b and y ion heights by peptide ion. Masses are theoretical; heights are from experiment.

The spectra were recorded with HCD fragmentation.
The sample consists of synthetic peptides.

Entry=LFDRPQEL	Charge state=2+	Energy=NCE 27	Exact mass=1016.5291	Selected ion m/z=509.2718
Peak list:
132.102 [15](y1+) 261.160 [9](b2+) 376.187 [1](b3+) 379.203 [3](b6++) 443.725 [11](b7++) 486.256 [7](y4+)
532.288 [7](b4+) 629.341 [1](b5+) 642.357 [9](y5+) 757.399 [100](b6+) 886.442 [21](b7+) 904.452 [49](y7+)

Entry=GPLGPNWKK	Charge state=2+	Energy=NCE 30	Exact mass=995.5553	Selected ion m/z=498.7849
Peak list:
147.113 [8](y1+) 155.081 [65](b2+) 268.166 [14](b3+) 325.187 [15](b4+) 336.695 [7](y5++) 365.206 [3](y6++)
421.748 [2](y7++) 422.240 [1](b5+) 470.274 [25](y8++) 536.283 [2](b6+) 575.330 [7](y4+) 672.383 [55](y5+)
729.404 [100](y6+) 842.488 [35](y7+) 850.457 [4](b8+)

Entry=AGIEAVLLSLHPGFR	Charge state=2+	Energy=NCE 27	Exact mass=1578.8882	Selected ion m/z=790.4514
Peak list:
175.119 [8](y1+) 242.150 [10](b3+) 322.187 [2](y2+) 371.193 [16](b4+) 379.209 [4](y3+) 442.230 [35](b5+)
463.764 [2](y8++) 476.262 [98](y4+) 520.306 [4](y9++) 541.298 [50](b6+) 569.840 [7](y10++) 605.359 [12](y11++)
613.320 [63](y5+) 654.382 [41](b7+) 669.880 [18](y12++) 726.405 [31](y6+) 754.933 [3](y14++) 767.466 [22](b8+)
813.437 [100](y7+) 854.498 [8](b9+) 926.521 [77](y8+) 967.582 [3](b10+) 1039.605 [86](y9+) 1104.641 [33](b11+)
1138.673 [33](y10+) 1209.710 [20](y11+) 1338.753 [7](y12+) 1405.784 [2](b14+)

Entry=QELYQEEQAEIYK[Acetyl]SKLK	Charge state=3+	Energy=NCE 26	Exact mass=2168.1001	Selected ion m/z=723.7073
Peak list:
147.113 [15](y1+) 258.108 [32](b2+) 260.197 [8](y2+) 371.193 [14](b3+) 388.292 [2](y3+) 404.750 [8](y6++)
461.292 [7](y7++) 475.324 [15](y4+) 525.813 [6](y8++) 534.256 [6](b4+) 561.332 [9](y9++) 625.361 [10](y10++)
645.429 [17](y5+) 689.882 [23](y11++) 754.404 [70](y12++) 791.357 [5](b6+) 808.493 [48](y6+) 818.433 [100](y13++)
899.965 [89](y14++) 920.400 [6](b7+) 921.577 [24](y7+) 956.507 [49](y15++) 1021.028 [10](y16++) 1048.458 [4](b8+)
1050.619 [23](y8+) 1121.656 [20](y9+) 1248.538 [2](b10+) 1378.758 [4](y11+) 1507.800 [4](y12+)

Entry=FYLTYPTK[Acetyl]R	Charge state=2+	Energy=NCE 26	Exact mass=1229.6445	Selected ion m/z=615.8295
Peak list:
175.119 [3](y1+) 272.166 [3](y4++) 311.139 [73](b2+) 353.698 [7](y5++) 424.223 [15](b3+) 446.272 [2](y3+)
460.764 [6](y7++) 525.271 [11](b4+) 543.325 [100](y4+) 688.334 [3](b5+) 706.388 [59](y5+) 807.436 [89](y6+)
920.520 [73](y7+) 1083.583 [4](y8+)

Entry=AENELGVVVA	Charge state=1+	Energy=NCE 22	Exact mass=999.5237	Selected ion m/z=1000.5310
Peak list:
315.130 [1](b3+) 444.173 [6](b4+) 444.282 [2](y5+) 557.257 [15](b5+) 557.366 [5](y6+) 614.278 [11](b6+)
713.346 [65](b7+) 800.451 [1](y8+) 812.415 [100](b8+) 911.483 [65](b9+)

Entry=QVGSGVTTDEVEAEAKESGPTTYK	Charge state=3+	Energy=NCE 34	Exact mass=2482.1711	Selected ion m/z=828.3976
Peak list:
147.113 [71](y1+) 228.134 [69](b2+) 285.156 [19](b3+) 310.176 [62](y2+) 411.224 [43](y3+) 512.271 [14](y4+)
541.280 [14](y10++) 609.324 [40](y5+) 641.320 [24](y12++) 666.346 [74](y6+) 705.841 [14](y13++) 753.378 [95](y7+)
755.375 [43](y14++) 819.896 [43](y15++) 877.410 [40](y16++) 882.420 [79](y8+) 927.934 [38](y17++) 978.458 [79](y18++)
1010.515 [88](y9+) 1056.503 [21](y20++) 1081.552 [81](y10+) 1128.529 [19](y22++) 1210.595 [67](y11+) 1281.632 [100](y12+)
1410.675 [76](y13+) 1509.743 [24](y14+) 1753.813 [14](y16+)

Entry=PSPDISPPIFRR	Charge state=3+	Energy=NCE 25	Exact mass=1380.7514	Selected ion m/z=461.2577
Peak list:
175.119 [1](y1+) 185.092 [16](b2+) 393.243 [4](y6++) 436.759 [6](y7++) 493.301 [24](y8++) 550.814 [12](y9++)
599.341 [100](y10++) 642.857 [30](y11++)

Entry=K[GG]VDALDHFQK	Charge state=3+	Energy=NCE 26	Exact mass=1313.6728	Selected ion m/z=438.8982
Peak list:
147.113 [17](y1+) 229.124 [2](b3++) 264.642 [1](b4++) 275.171 [6](y2+) 280.153 [28](y4++) 337.666 [9](y5++)
342.214 [8](b2+) 394.208 [11](y6++) 422.240 [23](y3+) 429.727 [35](y7++) 447.227 [7](b7++) 457.241 [10](b3+)
487.241 [100](y8++) 520.762 [6](b8++) 528.278 [21](b4+) 536.775 [49](y9++) 559.299 [20](y4+) 584.791 [10](b9++)
674.326 [25](y5+) 756.389 [6](b6+) 787.410 [8](y6+) 858.447 [6](y7+) 973.474 [12](y8+) 1072.542 [4](y9+)

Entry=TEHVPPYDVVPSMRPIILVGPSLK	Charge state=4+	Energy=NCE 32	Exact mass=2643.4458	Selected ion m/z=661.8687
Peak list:
147.113 [1](y1+) 260.197 [2](y2+) 331.169 [2](b6++) 368.156 [4](b3+) 444.282 [3](y4+) 467.225 [9](b4+)
470.214 [13](b8++) 501.303 [9](y5+) 503.306 [8](y14+++) 519.748 [6](b9++) 564.278 [2](b5+) 600.372 [4](y6+)
662.413 [2](y12++) 682.368 [2](b18+++) 705.929 [5](y13++) 713.456 [3](y7+) 754.455 [100](y14++) 803.989 [7](y15++)
824.394 [1](b7+) 853.523 [2](y16++) 911.037 [2](y17++) 939.421 [19](b8+) 1036.677 [1](y10+) 1038.489 [14](b9+)
1137.557 [2](b10+)

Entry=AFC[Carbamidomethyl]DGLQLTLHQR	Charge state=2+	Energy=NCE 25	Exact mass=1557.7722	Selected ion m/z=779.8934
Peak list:
175.119 [12](y1+) 219.113 [12](b2+) 303.178 [30](y2+) 379.143 [17](b3+) 440.236 [48](y3+) 494.170 [13](b4+)
533.312 [30](y9++) 551.192 [4](b5+) 553.320 [26](y4+) 590.825 [11](y10++) 654.368 [51](y5+) 664.276 [17](b6+)
670.841 [100](y11++) 744.375 [18](y12++) 767.452 [46](y6+) 792.334 [12](b7+) 895.511 [64](y7+) 905.419 [12](b8+)
1006.466 [7](b9+) 1008.595 [11](y8+) 1065.616 [40](y9+) 1180.643 [37](y10+) 1256.609 [19](b11+) 1340.674 [25](y11+)
1384.668 [10](b12+)

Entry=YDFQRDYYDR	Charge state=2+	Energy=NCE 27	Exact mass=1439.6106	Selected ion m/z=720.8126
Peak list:
175.119 [34](y1+) 279.098 [5](b2+) 290.146 [2](y2+) 444.204 [1](y6++) 453.209 [2](y3+) 508.233 [2](y7++)
581.767 [100](y8++) 616.273 [22](y4+) 639.281 [2](y9++) 710.326 [3](b5+) 731.299 [7](y5+) 825.353 [17](b6+)
988.416 [8](b7+) 1151.479 [3](b8+) 1266.506 [24](b9+)